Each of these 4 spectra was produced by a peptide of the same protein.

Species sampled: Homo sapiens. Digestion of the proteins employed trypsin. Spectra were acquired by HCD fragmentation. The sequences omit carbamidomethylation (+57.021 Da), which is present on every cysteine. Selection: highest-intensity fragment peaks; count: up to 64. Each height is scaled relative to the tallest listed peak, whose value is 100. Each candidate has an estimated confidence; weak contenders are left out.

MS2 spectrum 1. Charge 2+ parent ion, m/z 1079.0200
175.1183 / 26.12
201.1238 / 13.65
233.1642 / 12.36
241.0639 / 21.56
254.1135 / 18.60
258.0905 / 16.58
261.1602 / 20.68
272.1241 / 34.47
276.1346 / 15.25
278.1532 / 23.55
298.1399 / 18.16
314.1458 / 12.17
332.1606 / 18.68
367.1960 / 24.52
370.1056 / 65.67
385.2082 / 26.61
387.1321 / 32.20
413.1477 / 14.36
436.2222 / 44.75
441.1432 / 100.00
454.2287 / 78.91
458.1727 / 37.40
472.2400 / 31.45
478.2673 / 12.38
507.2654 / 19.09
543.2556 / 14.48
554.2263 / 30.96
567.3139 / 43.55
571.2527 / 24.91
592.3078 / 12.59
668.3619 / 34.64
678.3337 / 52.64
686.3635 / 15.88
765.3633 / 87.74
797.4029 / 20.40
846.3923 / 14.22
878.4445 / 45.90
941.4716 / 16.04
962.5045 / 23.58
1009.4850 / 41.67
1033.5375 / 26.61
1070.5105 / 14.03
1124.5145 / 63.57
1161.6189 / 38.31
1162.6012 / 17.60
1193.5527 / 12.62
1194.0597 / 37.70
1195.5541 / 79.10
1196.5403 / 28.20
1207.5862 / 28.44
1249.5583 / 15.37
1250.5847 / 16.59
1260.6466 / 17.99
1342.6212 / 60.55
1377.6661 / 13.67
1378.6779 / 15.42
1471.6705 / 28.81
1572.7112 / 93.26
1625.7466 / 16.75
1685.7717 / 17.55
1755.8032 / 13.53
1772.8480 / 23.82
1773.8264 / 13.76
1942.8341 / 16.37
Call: (ac)-AGTLSITEFADMLSGNAGGFR (99%)
Interpreted peaks:
175.1183 / 26.12 (y(1))
201.1238 / 13.65 (internal LS)
233.1642 / 12.36 (unknown)
241.0639 / 21.56 (unknown)
254.1135 / 18.60 (b(3)-H2O)
258.0905 / 16.58 (unknown)
261.1602 / 20.68 (unknown)
272.1241 / 34.47 (b(3))
276.1346 / 15.25 (unknown)
278.1532 / 23.55 (unknown)
298.1399 / 18.16 (unknown)
314.1458 / 12.17 (unknown)
332.1606 / 18.68 (unknown)
367.1960 / 24.52 (b(4)-H2O)
370.1056 / 65.67 (unknown)
385.2082 / 26.61 (b(4))
387.1321 / 32.20 (unknown)
413.1477 / 14.36 (unknown)
436.2222 / 44.75 (y(4))
441.1432 / 100.00 (unknown)
454.2287 / 78.91 (b(5)-H2O)
458.1727 / 37.40 (unknown)
472.2400 / 31.45 (b(5))
478.2673 / 12.38 (unknown)
507.2654 / 19.09 (y(5))
543.2556 / 14.48 (unknown)
554.2263 / 30.96 (unknown)
567.3139 / 43.55 (b(6)-H2O)
571.2527 / 24.91 (unknown)
592.3078 / 12.59 (unknown)
668.3619 / 34.64 (b(7)-H2O)
678.3337 / 52.64 (y(7))
686.3635 / 15.88 (b(7))
765.3633 / 87.74 (y(8))
797.4029 / 20.40 (b(8)-H2O)
846.3923 / 14.22 (unknown)
878.4445 / 45.90 (y(9))
941.4716 / 16.04 (unknown)
962.5045 / 23.58 (unknown)
1009.4850 / 41.67 (y(10))
1033.5375 / 26.61 (b(10))
1070.5105 / 14.03 (prec-NH3²⁺)
1124.5145 / 63.57 (y(11))
1161.6189 / 38.31 (unknown)
1162.6012 / 17.60 (unknown)
1193.5527 / 12.62 (unknown)
1194.0597 / 37.70 (unknown)
1195.5541 / 79.10 (y(12))
1196.5403 / 28.20 (unknown)
1207.5862 / 28.44 (unknown)
1249.5583 / 15.37 (unknown)
1250.5847 / 16.59 (unknown)
1260.6466 / 17.99 (unknown)
1342.6212 / 60.55 (y(13))
1377.6661 / 13.67 (unknown)
1378.6779 / 15.42 (unknown)
1471.6705 / 28.81 (y(14))
1572.7112 / 93.26 (y(15))
1625.7466 / 16.75 (unknown)
1685.7717 / 17.55 (y(16))
1755.8032 / 13.53 (y(17)-NH3)
1772.8480 / 23.82 (y(17))
1773.8264 / 13.76 (unknown)
1942.8341 / 16.37 (unknown)

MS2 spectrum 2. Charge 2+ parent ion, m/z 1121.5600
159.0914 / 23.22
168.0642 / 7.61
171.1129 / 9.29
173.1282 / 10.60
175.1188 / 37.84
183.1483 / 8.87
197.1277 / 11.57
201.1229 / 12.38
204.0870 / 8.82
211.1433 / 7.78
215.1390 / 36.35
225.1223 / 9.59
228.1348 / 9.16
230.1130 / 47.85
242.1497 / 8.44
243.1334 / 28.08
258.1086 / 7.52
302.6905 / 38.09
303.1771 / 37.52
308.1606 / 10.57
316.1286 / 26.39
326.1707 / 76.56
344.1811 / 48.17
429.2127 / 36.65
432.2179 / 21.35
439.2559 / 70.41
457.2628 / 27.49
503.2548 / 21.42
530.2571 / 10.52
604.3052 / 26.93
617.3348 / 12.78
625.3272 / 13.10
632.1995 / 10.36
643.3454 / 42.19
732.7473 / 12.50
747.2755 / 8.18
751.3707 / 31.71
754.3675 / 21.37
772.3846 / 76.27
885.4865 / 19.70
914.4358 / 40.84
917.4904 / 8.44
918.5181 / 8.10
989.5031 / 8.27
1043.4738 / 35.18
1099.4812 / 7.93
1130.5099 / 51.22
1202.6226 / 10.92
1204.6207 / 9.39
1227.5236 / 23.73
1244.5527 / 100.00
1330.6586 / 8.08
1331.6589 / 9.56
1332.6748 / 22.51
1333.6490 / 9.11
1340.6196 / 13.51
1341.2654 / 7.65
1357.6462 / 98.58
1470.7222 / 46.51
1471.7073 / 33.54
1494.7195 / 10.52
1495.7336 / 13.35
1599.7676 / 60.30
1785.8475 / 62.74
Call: (ac)-TVTIWEIINSEYFTAEQR (99%)
Interpreted peaks:
159.0914 / 23.22 (imm(W))
168.0642 / 7.61 (unknown)
171.1129 / 9.29 (unknown)
173.1282 / 10.60 (internal VT-CO)
175.1188 / 37.84 (y(1))
183.1483 / 8.87 (unknown)
197.1277 / 11.57 (unknown)
201.1229 / 12.38 (internal VT)
204.0870 / 8.82 (unknown)
211.1433 / 7.78 (unknown)
215.1390 / 36.35 (a(2))
225.1223 / 9.59 (b(2)-H2O)
228.1348 / 9.16 (internal IN)
230.1130 / 47.85 (internal EQ-CO)
242.1497 / 8.44 (unknown)
243.1334 / 28.08 (b(2))
258.1086 / 7.52 (internal EQ)
302.6905 / 38.09 (unknown)
303.1771 / 37.52 (y(2))
308.1606 / 10.57 (unknown)
316.1286 / 26.39 (internal WE)
326.1707 / 76.56 (b(3)-H2O)
344.1811 / 48.17 (b(3))
429.2127 / 36.65 (internal IWE)
432.2179 / 21.35 (y(3))
439.2559 / 70.41 (b(4)-H2O)
457.2628 / 27.49 (b(4))
503.2548 / 21.42 (y(4))
530.2571 / 10.52 (internal TIWE)
604.3052 / 26.93 (y(5))
617.3348 / 12.78 (unknown)
625.3272 / 13.10 (b(5)-H2O)
632.1995 / 10.36 (unknown)
643.3454 / 42.19 (b(5))
732.7473 / 12.50 (unknown)
747.2755 / 8.18 (unknown)
751.3707 / 31.71 (y(6))
754.3675 / 21.37 (b(6)-H2O)
772.3846 / 76.27 (b(6))
885.4865 / 19.70 (unknown)
914.4358 / 40.84 (y(7))
917.4904 / 8.44 (unknown)
918.5181 / 8.10 (unknown)
989.5031 / 8.27 (unknown)
1043.4738 / 35.18 (y(8))
1099.4812 / 7.93 (unknown)
1130.5099 / 51.22 (y(9))
1202.6226 / 10.92 (unknown)
1204.6207 / 9.39 (unknown)
1227.5236 / 23.73 (y(10)-NH3)
1244.5527 / 100.00 (y(10))
1330.6586 / 8.08 (unknown)
1331.6589 / 9.56 (unknown)
1332.6748 / 22.51 (unknown)
1333.6490 / 9.11 (unknown)
1340.6196 / 13.51 (y(11)-NH3)
1341.2654 / 7.65 (unknown)
1357.6462 / 98.58 (y(11))
1470.7222 / 46.51 (y(12))
1471.7073 / 33.54 (unknown)
1494.7195 / 10.52 (unknown)
1495.7336 / 13.35 (unknown)
1599.7676 / 60.30 (y(13))
1785.8475 / 62.74 (y(14))

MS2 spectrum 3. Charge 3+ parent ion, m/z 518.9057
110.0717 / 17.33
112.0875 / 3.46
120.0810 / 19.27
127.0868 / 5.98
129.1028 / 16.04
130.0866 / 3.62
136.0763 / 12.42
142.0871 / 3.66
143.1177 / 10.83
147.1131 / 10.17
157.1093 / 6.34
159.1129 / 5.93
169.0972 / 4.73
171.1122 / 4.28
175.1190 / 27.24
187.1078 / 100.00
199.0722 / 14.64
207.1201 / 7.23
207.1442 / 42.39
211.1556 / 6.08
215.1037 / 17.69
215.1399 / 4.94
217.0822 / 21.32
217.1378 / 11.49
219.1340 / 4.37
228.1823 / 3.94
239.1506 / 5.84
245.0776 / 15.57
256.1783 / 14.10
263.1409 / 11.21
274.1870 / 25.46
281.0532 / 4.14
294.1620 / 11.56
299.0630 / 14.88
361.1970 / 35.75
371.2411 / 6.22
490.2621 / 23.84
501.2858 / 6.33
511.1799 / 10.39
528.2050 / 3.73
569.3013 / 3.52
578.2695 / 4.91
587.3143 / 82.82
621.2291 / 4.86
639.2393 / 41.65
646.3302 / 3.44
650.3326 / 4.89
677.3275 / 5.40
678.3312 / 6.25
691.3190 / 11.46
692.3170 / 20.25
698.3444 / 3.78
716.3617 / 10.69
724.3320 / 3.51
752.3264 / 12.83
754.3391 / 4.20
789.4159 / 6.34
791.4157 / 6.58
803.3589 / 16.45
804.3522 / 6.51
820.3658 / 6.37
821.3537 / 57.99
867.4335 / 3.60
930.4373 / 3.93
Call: (ac)-DTHDQLSEPSEVR (99%)
Interpreted peaks:
110.0717 / 17.33 (imm(H))
112.0875 / 3.46 (imm(R-NH3))
120.0810 / 19.27 (unknown)
127.0868 / 5.98 (unknown)
129.1028 / 16.04 (unknown)
130.0866 / 3.62 (unknown)
136.0763 / 12.42 (unknown)
142.0871 / 3.66 (unknown)
143.1177 / 10.83 (unknown)
147.1131 / 10.17 (unknown)
157.1093 / 6.34 (y(1)-H2O)
159.1129 / 5.93 (unknown)
169.0972 / 4.73 (unknown)
171.1122 / 4.28 (unknown)
175.1190 / 27.24 (y(1))
187.1078 / 100.00 (unknown)
199.0722 / 14.64 (unknown)
207.1201 / 7.23 (unknown)
207.1442 / 42.39 (unknown)
211.1556 / 6.08 (unknown)
215.1037 / 17.69 (unknown)
215.1399 / 4.94 (unknown)
217.0822 / 21.32 (unknown)
217.1378 / 11.49 (unknown)
219.1340 / 4.37 (unknown)
228.1823 / 3.94 (unknown)
239.1506 / 5.84 (unknown)
245.0776 / 15.57 (unknown)
256.1783 / 14.10 (y(2)-H2O)
263.1409 / 11.21 (unknown)
274.1870 / 25.46 (y(2))
281.0532 / 4.14 (unknown)
294.1620 / 11.56 (y(5)²⁺)
299.0630 / 14.88 (unknown)
361.1970 / 35.75 (unknown)
371.2411 / 6.22 (unknown)
490.2621 / 23.84 (y(4))
501.2858 / 6.33 (unknown)
511.1799 / 10.39 (b(4))
528.2050 / 3.73 (unknown)
569.3013 / 3.52 (y(5)-H2O)
578.2695 / 4.91 (unknown)
587.3143 / 82.82 (y(5))
621.2291 / 4.86 (b(5)-H2O)
639.2393 / 41.65 (b(5))
646.3302 / 3.44 (unknown)
650.3326 / 4.89 (unknown)
677.3275 / 5.40 (unknown)
678.3312 / 6.25 (unknown)
691.3190 / 11.46 (unknown)
692.3170 / 20.25 (unknown)
698.3444 / 3.78 (y(6)-H2O)
716.3617 / 10.69 (y(6))
724.3320 / 3.51 (a(6))
752.3264 / 12.83 (b(6))
754.3391 / 4.20 (unknown)
789.4159 / 6.34 (unknown)
791.4157 / 6.58 (unknown)
803.3589 / 16.45 (unknown)
804.3522 / 6.51 (unknown)
820.3658 / 6.37 (unknown)
821.3537 / 57.99 (b(7)-H2O)
867.4335 / 3.60 (unknown)
930.4373 / 3.93 (unknown)

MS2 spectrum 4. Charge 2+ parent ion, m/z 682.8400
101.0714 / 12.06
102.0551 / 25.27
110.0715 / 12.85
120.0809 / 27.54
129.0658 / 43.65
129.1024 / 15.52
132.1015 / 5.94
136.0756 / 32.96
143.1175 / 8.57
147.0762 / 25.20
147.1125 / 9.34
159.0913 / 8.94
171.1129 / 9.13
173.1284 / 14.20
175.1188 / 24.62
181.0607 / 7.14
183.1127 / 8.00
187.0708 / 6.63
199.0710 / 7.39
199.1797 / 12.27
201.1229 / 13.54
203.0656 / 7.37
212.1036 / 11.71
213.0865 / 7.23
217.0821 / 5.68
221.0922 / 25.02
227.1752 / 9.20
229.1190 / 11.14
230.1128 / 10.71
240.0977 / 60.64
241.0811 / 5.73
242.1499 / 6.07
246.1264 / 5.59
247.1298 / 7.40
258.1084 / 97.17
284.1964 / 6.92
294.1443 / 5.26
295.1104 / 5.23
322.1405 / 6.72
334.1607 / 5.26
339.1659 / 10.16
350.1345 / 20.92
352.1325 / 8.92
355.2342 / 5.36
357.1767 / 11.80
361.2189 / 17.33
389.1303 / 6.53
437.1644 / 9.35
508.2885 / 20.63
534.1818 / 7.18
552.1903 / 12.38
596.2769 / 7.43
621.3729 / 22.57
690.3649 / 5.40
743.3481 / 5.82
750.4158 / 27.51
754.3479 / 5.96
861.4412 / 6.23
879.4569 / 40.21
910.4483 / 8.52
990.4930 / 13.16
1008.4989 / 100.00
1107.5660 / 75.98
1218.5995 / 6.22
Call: (ac)-SQVEEELFSVR (99%)
Interpreted peaks:
101.0714 / 12.06 (imm(Q))
102.0551 / 25.27 (a(1))
110.0715 / 12.85 (unknown)
120.0809 / 27.54 (imm(F))
129.0658 / 43.65 (unknown)
129.1024 / 15.52 (unknown)
132.1015 / 5.94 (unknown)
136.0756 / 32.96 (unknown)
143.1175 / 8.57 (unknown)
147.0762 / 25.20 (unknown)
147.1125 / 9.34 (unknown)
159.0913 / 8.94 (unknown)
171.1129 / 9.13 (unknown)
173.1284 / 14.20 (unknown)
175.1188 / 24.62 (y(1))
181.0607 / 7.14 (unknown)
183.1127 / 8.00 (unknown)
187.0708 / 6.63 (unknown)
199.0710 / 7.39 (unknown)
199.1797 / 12.27 (unknown)
201.1229 / 13.54 (internal VE-CO)
203.0656 / 7.37 (unknown)
212.1036 / 11.71 (unknown)
213.0865 / 7.23 (unknown)
217.0821 / 5.68 (unknown)
221.0922 / 25.02 (unknown)
227.1752 / 9.20 (unknown)
229.1190 / 11.14 (internal VE)
230.1128 / 10.71 (a(2))
240.0977 / 60.64 (b(2)-H2O)
241.0811 / 5.73 (b(2)-NH3)
242.1499 / 6.07 (unknown)
246.1264 / 5.59 (unknown)
247.1298 / 7.40 (unknown)
258.1084 / 97.17 (b(2))
284.1964 / 6.92 (unknown)
294.1443 / 5.26 (unknown)
295.1104 / 5.23 (unknown)
322.1405 / 6.72 (unknown)
334.1607 / 5.26 (unknown)
339.1659 / 10.16 (b(3)-H2O)
350.1345 / 20.92 (unknown)
352.1325 / 8.92 (unknown)
355.2342 / 5.36 (unknown)
357.1767 / 11.80 (b(3))
361.2189 / 17.33 (y(3))
389.1303 / 6.53 (unknown)
437.1644 / 9.35 (unknown)
508.2885 / 20.63 (y(4))
534.1818 / 7.18 (unknown)
552.1903 / 12.38 (unknown)
596.2769 / 7.43 (unknown)
621.3729 / 22.57 (y(5))
690.3649 / 5.40 (unknown)
743.3481 / 5.82 (unknown)
750.4158 / 27.51 (y(6))
754.3479 / 5.96 (unknown)
861.4412 / 6.23 (y(7)-H2O)
879.4569 / 40.21 (y(7))
910.4483 / 8.52 (unknown)
990.4930 / 13.16 (y(8)-H2O)
1008.4989 / 100.00 (y(8))
1107.5660 / 75.98 (y(9))
1218.5995 / 6.22 (y(10)-NH3)

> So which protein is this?
Plectin (PLEC, Q15149).